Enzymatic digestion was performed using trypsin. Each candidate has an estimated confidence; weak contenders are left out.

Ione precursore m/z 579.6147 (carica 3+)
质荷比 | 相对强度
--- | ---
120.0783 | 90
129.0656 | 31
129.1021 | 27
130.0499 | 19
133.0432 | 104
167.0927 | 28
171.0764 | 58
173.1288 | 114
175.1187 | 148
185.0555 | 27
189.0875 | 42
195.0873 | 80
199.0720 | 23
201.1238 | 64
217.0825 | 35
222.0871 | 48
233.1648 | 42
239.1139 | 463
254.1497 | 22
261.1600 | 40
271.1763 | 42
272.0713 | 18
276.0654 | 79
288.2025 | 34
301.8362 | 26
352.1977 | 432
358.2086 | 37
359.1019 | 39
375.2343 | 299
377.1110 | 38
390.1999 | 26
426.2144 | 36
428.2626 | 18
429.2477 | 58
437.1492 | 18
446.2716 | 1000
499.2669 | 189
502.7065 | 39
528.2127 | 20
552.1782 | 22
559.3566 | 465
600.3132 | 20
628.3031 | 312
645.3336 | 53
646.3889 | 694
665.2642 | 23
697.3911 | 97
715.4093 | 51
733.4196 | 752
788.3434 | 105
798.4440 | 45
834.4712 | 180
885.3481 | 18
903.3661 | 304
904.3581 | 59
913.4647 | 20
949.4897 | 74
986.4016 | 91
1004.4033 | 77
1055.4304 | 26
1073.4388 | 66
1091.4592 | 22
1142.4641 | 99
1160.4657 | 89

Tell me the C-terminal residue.
Residue: arginine (R).

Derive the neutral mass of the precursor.
Taking the proton mass 1.00728 off the m/z and then multiplying by 3 gives 1735.822 Da.

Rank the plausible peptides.
THIFEC[Carbamidomethyl]DTSSLASIR (high)

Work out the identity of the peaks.
y4	446.2716
y7	733.4196
y6	646.3889
y5	559.3566
b2	239.1139
b3	352.1977
b5	628.3031
b7	903.3661
y3	375.2343
b4	499.2669
y8	834.4712
y1	175.1187
int SL-CO	173.1288
b6	788.3434
imm C(cam)	133.0432
b8-H2O	986.4016
imm F	120.0783
b10-H2O	1160.4657
int C[Carbamidomethyl]D	276.0654
b8	1004.4033
y9	949.4897
b9-H2O	1073.4388
int SL	201.1238
y4-NH3	429.2477
int TS-H2O	171.0764
y7-H2O	715.4093
int TS	189.0875
y2-NH3	271.1763
int IF-CO	233.1648
int IF	261.1600
b8²⁺	502.7065
int C[Carbamidomethyl]DT-H2O	359.1019
int C[Carbamidomethyl]DT	377.1110
y3-NH3	358.2086
int DT	217.0825
y2	288.2025
int IFE	390.1999
int DT-H2O	199.0720
int FEC[Carbamidomethyl]D	552.1782
a5	600.3132
y4-H2O	428.2626
b7-H2O	885.3481
int FEC[Carbamidomethyl]	437.1492

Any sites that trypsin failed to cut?
No site was missed.

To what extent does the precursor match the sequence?
Computed m/z 579.6139, giving +1.3 ppm error.

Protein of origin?
NAD(P)-binding protein (SMACR_07893, A0A8S8ZHY4), residues 51 to 65.